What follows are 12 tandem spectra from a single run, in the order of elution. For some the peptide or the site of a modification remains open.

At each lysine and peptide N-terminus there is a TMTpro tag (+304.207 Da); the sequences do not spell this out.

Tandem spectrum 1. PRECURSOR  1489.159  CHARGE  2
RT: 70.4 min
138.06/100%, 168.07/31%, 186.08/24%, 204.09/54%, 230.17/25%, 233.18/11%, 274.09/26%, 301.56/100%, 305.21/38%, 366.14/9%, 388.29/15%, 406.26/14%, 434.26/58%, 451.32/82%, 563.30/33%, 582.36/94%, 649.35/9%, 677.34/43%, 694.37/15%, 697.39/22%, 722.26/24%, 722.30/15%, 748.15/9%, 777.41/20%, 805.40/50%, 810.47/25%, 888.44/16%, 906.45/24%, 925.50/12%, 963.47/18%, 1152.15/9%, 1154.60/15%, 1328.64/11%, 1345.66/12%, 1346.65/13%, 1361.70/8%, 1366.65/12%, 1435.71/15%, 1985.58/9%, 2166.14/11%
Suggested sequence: EENQTGPTTT(ph)PS(ph)DTQDLDMK via the M+1 peak (possible, 55%); or EENQTGPTT(ph)TPS(ph)DTQDLDMK via the M+1 peak (unlikely, 20%); or EENQTGPT(ph)TTPS(ph)DTQDLDMK via the M+1 peak (unlikely, 20%)
Taxon: Mus musculus
Neutral mass: 2976.303 Da (M+1 peak)
Annotation (top candidate): 451.32 y1 | 582.36 y2 | 697.39 y3 | 810.47 y4 | 925.50 y5 | 1154.60 y7 | 434.26 b1 | 563.30 b2 | 677.34 b3 | 805.40 b4 | 906.45 b5 | 963.47 b6 | 1435.71 y10-H3PO4 | 888.44 b5-H2O | 1345.66 b10-H3PO4 | 406.26 a1 | 649.35 a3 | 777.41 a4 | 305.21 cleaved tag | 1346.65 b10-H3PO4 iso1

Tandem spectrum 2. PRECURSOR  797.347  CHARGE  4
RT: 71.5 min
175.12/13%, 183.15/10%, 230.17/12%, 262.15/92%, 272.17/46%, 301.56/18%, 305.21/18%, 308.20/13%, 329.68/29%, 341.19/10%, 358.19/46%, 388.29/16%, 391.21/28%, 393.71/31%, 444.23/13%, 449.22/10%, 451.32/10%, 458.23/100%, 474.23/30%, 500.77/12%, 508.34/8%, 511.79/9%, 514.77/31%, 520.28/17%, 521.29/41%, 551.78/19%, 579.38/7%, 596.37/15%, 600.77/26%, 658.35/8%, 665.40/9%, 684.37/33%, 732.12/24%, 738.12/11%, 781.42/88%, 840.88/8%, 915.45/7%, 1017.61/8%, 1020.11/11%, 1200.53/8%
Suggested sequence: no peptide assigned
Neutral mass: 3185.359 Da

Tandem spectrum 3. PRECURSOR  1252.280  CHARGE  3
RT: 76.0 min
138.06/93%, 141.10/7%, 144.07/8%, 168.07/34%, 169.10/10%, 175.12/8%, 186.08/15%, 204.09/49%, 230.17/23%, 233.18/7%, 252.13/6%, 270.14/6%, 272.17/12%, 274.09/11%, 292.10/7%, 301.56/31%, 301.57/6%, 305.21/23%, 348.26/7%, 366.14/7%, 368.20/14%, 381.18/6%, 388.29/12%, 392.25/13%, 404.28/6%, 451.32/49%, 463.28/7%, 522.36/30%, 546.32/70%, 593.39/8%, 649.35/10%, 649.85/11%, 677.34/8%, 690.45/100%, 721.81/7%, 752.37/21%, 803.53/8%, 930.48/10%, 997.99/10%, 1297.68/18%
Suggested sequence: SAT(ph)PATDGRATPATEESTVPATQS(ph)SALPAAK via the M+2 peak (unlikely, 20%); or SAT(ph)PATDGRATPATEESTVPATQSS(ph)ALPAAK via the M+2 peak (unlikely, 20%); or SAT(ph)PATDGRAT(ph)PATEESTVPATQSSALPAAK via the M+2 peak (unlikely, 15%); or SAT(ph)PATDGRATPATEESTVPAT(ph)QSSALPAAK via the M+2 peak (unlikely, 10%)
Neutral mass: 3753.818 Da (M+2 peak)
Annotation (top candidate): 451.32 y1 | 522.36 y2 | 593.39 y3 | 690.45 y4 | 803.53 y5 | 392.25 b1 | 463.28 b2 | 546.32 b3-H3PO4 | 930.48 b7-H3PO4 | 252.13 int. PAT-H2O | 270.14 int. PAT | 305.21 cleaved tag

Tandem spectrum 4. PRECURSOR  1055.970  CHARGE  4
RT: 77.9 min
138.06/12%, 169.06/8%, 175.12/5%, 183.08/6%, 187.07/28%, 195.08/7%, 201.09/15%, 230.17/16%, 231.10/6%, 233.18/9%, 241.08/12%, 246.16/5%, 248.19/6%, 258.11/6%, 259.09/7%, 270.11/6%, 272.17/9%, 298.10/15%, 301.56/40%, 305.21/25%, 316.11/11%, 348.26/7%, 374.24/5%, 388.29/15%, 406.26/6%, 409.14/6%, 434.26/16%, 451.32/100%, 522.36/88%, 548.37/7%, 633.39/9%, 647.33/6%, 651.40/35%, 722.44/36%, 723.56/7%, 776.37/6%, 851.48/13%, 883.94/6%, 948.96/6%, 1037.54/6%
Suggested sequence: EGS(ph)SEKDEGEQEEEEGETEAEGEGEEAEAK via the M+1 peak (possible, 60%); or EGSS(ph)EKDEGEQEEEEGETEAEGEGEEAEAK via the M+1 peak (unlikely, 25%)
Taxon: Mus musculus
Neutral mass: 4219.851 Da (M+1 peak)
Annotation (top candidate): 451.32 y1 | 522.36 y2 | 651.40 y3 | 722.44 y4 | 851.48 y5 | 1037.54 y7 | 434.26 b1 | 633.39 y3-H2O | 647.33 b4-H3PO4 | 776.37 b5-H3PO4 | 883.94 b11-H3PO4++ | 406.26 a1 | 169.06 int. EG-H2O | 183.08 int. EA-H2O | 187.07 int. EG | 201.09 int. EA | 231.10 int. ET | 241.08 int. EE-H2O | 258.11 int. EQ | 259.09 int. EE | 298.10 int. EGE-H2O | 316.11 int. EGE | 305.21 cleaved tag

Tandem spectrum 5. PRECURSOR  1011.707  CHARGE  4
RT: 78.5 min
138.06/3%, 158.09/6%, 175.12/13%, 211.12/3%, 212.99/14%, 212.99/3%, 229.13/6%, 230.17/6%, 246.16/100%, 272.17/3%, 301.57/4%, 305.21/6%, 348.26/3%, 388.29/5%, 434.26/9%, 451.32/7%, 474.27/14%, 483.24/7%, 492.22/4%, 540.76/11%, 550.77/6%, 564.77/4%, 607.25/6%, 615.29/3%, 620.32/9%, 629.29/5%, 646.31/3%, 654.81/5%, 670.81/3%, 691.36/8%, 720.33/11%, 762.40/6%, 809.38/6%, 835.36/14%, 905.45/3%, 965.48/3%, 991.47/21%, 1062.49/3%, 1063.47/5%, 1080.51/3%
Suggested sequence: EGEAAGGDHET(ph)ESTSDKETDIDDRYGDLDAR via the M+1 peak (possible, 45%); or EGEAAGGDHETESTS(ph)DKETDIDDRYGDLDAR via the M+1 peak (unlikely, 15%); or EGEAAGGDHETES(ph)TSDKETDIDDRYGDLDAR via the M+1 peak (unlikely, 15%); or EGEAAGGDHETESTSDKET(ph)DIDDRYGDLDAR via the M+1 peak (unlikely, 10%)
Taxon: Mus musculus
Neutral mass: 4042.799 Da (M+1 peak)
Annotation (top candidate): 175.12 y1 | 246.16 y2 | 474.27 y4 | 646.31 y6 | 809.38 y7 | 965.48 y8 | 483.24 y8++ | 1080.51 y9 | 540.76 y9++ | 654.81 y11++ | 434.26 b1 | 620.32 b3 | 691.36 b4 | 762.40 b5 | 991.47 b8 | 564.77 b9++ | 629.29 b10++ | 158.09 y1-NH3 | 229.13 y2-NH3 | 1062.49 y9-H2O | 670.81 b11-H3PO4++ | 492.22 int. DRYG | 305.21 cleaved tag

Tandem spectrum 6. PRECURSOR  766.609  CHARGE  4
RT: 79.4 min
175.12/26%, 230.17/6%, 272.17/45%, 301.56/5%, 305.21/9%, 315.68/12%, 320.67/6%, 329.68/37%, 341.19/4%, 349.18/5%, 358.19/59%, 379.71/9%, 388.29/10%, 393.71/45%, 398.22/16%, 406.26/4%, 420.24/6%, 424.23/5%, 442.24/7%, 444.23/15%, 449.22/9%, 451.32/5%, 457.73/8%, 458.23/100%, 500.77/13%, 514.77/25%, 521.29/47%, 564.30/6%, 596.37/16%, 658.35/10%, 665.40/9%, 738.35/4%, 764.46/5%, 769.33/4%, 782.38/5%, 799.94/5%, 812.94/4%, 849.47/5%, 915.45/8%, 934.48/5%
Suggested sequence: TDHGAEIVYKS(ph)PVVS(ph)GDTS(ph)PR (possible, 55%); or TDHGAEIVY(ph)KS(ph)PVVSGDTS(ph)PR (unlikely, 20%); or TDHGAEIVY(ph)KSPVVS(ph)GDTS(ph)PR (unlikely, 10%)
Taxon: Mus musculus
Neutral mass: 3062.407 Da
Annotation (top candidate): 175.12 y1 | 272.17 y2 | 406.26 b1 | 521.29 b2 | 658.35 b3 | 329.68 b3++ | 358.19 b4++ | 393.71 b5++ | 915.45 b6 | 458.23 b6++ | 514.77 b7++ | 564.30 b8++ | 341.19 y3-H3PO4 | 442.24 y4-H3PO4 | 320.67 b3-H2O++ | 349.18 b4-H2O++ | 449.22 b6-H2O++ | 596.37 int. YK | 305.21 cleaved tag

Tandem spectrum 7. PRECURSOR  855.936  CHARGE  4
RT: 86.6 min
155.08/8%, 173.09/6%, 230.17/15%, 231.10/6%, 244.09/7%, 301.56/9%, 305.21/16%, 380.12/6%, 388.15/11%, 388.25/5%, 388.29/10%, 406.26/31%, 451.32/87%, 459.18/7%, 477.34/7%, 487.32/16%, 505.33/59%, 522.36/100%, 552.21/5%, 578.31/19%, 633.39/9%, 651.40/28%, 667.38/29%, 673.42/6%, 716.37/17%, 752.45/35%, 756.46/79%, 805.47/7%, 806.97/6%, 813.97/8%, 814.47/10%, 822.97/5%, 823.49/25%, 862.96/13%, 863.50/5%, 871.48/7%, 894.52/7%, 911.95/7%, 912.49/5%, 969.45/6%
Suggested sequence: TVPAT(ph)PPRTGS(ph)PLTVATGNDQAATEAK via the M+1 peak (likely, 75%); or TVPAT(ph)PPRT(ph)GSPLTVATGNDQAATEAK via the M+1 peak (unlikely, 10%)
Taxon: Mus musculus
Neutral mass: 3419.715 Da (M+1 peak)
Annotation (top candidate): 451.32 y1 | 522.36 y2 | 651.40 y3 | 752.45 y4 | 823.49 y5 | 894.52 y6 | 406.26 b1 | 505.33 b2 | 673.42 b4 | 633.39 y3-H2O | 805.47 y5-H2O | 487.32 b2-H2O | 756.46 b5-H3PO4 | 716.37 b11-H3PO4++ | 911.95 b14-H2O++ | 477.34 a2 | 155.08 int. AT-H2O | 173.09 int. AT | 231.10 int. TE | 244.09 int. DQ | 388.15 int. TGND | 305.21 cleaved tag

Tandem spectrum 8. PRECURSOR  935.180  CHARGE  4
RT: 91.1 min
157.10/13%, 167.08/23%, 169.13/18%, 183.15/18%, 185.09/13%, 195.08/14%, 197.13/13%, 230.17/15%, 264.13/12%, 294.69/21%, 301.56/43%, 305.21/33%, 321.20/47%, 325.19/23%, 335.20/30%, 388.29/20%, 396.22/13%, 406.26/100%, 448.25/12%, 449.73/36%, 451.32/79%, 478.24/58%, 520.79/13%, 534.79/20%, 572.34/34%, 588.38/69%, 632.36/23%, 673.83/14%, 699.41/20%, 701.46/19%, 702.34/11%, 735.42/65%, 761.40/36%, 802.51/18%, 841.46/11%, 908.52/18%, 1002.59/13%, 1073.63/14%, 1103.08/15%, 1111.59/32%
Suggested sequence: TPEEHGLYDGS(ph)TDEES(ph)GAPVQAAETLHK via the M+1 peak (possible, 40%); or TPEEHGLYDGST(ph)DEES(ph)GAPVQAAETLHK via the M+1 peak (unlikely, 35%); or TPEEHGLYDGS(ph)T(ph)DEESGAPVQAAETLHK via the M+1 peak (unlikely, 25%)
Taxon: Mus musculus
Neutral mass: 3736.691 Da (M+1 peak)
Annotation (top candidate): 451.32 y1 | 588.38 y2 | 294.69 y2++ | 701.46 y3 | 802.51 y4 | 1002.59 y6 | 1073.63 y7 | 699.41 y10++ | 406.26 b1 | 632.36 b3 | 761.40 b4 | 449.73 b5++ | 478.24 b6++ | 534.79 b7++ | 673.83 b9++ | 702.34 b10++ | 169.13 int. PV-CO | 197.13 int. PV | 325.19 int. PVQ | 396.22 int. APVQ | 305.21 cleaved tag

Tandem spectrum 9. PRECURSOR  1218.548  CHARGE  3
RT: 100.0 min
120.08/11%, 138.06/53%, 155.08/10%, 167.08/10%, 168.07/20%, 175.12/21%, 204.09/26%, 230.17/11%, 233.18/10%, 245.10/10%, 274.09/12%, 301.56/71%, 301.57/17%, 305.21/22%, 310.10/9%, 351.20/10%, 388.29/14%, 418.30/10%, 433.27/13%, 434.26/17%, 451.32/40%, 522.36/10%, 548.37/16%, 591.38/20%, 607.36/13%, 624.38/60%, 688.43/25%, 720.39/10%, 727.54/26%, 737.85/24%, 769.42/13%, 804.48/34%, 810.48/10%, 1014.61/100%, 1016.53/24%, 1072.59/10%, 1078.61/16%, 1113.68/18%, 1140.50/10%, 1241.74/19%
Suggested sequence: QRGS(ph)WDSQQDGSGYES(ph)DGAVPLPM(ox)PGPVVR via the M+1 peak (unlikely, 20%); or QRGS(ph)WDSQQDGS(ph)GYESDGAVPLPM(ox)PGPVVR via the M+1 peak (unlikely, 10%); or QRGS(ph)WDSQQDGSGY(ph)ESDGAVPLPM(ox)PGPVVR via the M+1 peak (unlikely, 10%); or QRGSWDS(ph)QQDGSGYES(ph)DGAVPLPM(ox)PGPVVR via the M+1 peak (unlikely, 10%)
Neutral mass: 3652.622 Da (M+1 peak)
Annotation (top candidate): 175.12 y1 | 624.38 y6 | 1078.61 y10 | 433.27 b1 | 607.36 y6-NH3 | 804.48 y8-CH4SO | 1014.61 y10-CH4SO | 1113.68 y11-CH4SO | 1241.74 y13-CH4SO | 1016.53 b6-H3PO4 | 737.85 b10-H3PO4++ | 305.21 cleaved tag

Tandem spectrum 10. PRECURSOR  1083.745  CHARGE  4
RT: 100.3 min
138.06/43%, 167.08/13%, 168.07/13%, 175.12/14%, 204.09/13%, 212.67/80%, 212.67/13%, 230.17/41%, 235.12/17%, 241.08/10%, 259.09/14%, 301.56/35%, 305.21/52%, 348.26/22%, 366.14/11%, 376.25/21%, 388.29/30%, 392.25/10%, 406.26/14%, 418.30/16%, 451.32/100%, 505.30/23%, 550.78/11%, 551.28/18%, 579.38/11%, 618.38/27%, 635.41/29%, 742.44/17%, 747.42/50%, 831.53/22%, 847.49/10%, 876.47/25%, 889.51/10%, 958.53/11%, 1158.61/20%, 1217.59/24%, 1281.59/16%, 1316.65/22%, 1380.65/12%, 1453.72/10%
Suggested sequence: AELEEM(ox)EEVHPS(ph)DEEEEETKAES(ph)FYQK via the M+1 peak (likely, 70%); or AELEEM(ox)EEVHPSDEEEEET(ph)KAES(ph)FYQK via the M+1 peak (unlikely, 25%)
Taxon: Mus musculus
Neutral mass: 4330.951 Da (M+1 peak)
Annotation (top candidate): 451.32 y1 | 579.38 y2 | 742.44 y3 | 889.51 y4 | 376.25 b1 | 505.30 b2 | 618.38 b3 | 747.42 b4 | 876.47 b5 | 1281.59 b8 | 1380.65 b9 | 958.53 y5-H3PO4 | 1158.61 y7-H3PO4 | 1217.59 b8-CH4SO | 1316.65 b9-CH4SO | 1453.72 b10-CH4SO | 348.26 a1 | 305.21 cleaved tag

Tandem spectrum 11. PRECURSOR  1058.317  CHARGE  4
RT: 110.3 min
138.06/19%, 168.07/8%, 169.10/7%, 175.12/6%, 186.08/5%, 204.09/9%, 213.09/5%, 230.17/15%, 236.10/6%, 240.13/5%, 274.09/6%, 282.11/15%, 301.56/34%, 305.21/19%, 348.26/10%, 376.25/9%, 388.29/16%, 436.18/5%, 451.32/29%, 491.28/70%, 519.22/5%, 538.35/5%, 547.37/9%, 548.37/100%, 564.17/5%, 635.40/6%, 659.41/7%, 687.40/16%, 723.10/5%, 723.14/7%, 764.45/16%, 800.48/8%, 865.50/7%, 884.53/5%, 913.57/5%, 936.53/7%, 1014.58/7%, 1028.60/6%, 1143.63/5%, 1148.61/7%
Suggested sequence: ADPVLLN(deam)NHS(ph)NLKPAPTVPAAPSSPDATSEPK via the M+1 peak (likely, 70%); or ADPVLLNNHSNLKPAPTVPAAPSS(ph)PDATSEPK via the M+2 peak (unlikely, 5%)
Neutral mass: 4229.239 Da (M+1 peak)
Annotation (top candidate): 451.32 y1 | 548.37 y2 | 764.45 y4 | 865.50 y5 | 936.53 y6 | 1148.61 y8 | 376.25 b1 | 491.28 b2 | 687.40 b4 | 800.48 b5 | 913.57 b6 | 1028.60 b7 | 659.41 y3-H2O | 348.26 a1 | 169.10 int. PA | 213.09 int. DP | 240.13 int. PAA | 305.21 cleaved tag

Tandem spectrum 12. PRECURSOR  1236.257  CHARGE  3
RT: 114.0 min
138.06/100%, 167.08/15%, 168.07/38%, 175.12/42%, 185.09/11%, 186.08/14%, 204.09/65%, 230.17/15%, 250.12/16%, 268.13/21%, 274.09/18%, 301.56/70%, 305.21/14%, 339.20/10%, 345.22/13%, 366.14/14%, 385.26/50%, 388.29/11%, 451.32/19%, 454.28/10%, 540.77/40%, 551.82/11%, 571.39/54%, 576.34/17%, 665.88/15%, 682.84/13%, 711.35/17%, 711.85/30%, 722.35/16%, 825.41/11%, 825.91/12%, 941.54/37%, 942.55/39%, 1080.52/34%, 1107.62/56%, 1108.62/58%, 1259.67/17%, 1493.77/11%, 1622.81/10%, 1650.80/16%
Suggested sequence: RDTSSNDINGGVEPTPSTVST(ph)PS(ph)PSADLLGLR via the M+2 peak (possible, 45%); or RDTSSNDINGGVEPT(ph)PSTVSTPS(ph)PSADLLGLR via the M+2 peak (unlikely, 20%); or RDTSSNDINGGVEPTPS(ph)TVSTPS(ph)PSADLLGLR via the M+2 peak (unlikely, 10%); or RDTSSNDINGGVEPTPSTVS(ph)TPS(ph)PSADLLGLR via the M+2 peak (unlikely, 10%)
Neutral mass: 3705.749 Da (M+2 peak)
Annotation (top candidate): 175.12 y1 | 345.22 y3 | 571.39 y5 | 941.54 y9 | 576.34 b2 | 339.20 b3++ | 1080.52 b7 | 540.77 b7++ | 682.84 b10++ | 711.35 b11++ | 825.41 b13++ | 1107.62 y11-H3PO4 | 305.21 cleaved tag | 711.85 b11++ iso1 | 825.91 b13++ iso1 | 942.55 y9 iso1 | 1108.62 y11-H3PO4 iso1

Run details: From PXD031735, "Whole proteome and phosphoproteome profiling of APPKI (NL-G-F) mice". The sample was obtained from Mus musculus. Recorded for this sample: material: brain. Protease used: trypsin. Mass spectrometer: Q Exactive HF. Fragmentation method: HCD.